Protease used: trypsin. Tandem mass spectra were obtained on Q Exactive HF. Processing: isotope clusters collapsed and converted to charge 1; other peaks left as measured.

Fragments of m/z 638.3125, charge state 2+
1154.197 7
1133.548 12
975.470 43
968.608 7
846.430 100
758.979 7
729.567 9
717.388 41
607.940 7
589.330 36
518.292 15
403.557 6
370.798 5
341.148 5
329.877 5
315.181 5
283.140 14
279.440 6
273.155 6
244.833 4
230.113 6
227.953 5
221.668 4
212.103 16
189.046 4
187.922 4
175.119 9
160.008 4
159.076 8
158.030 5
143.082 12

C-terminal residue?
Arginine, written R.

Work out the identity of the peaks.
143.082: b2
159.076: int(AS)
175.119: y1
212.103: b3-H2O
230.113: b3
283.140: b4-H2O
518.292: y4
589.330: y5
717.388: y6
846.430: y7
975.470: y8
1133.548: y10

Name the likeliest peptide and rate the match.
AASAEEQATIER
Est. probability: 0.99

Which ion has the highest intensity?
Assignment for m/z 846.430: y7, i.e. the last 7 residues (EQATIER), charge 1+.

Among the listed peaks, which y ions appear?
y1, y4, y5, y6, y7, y8 and y10.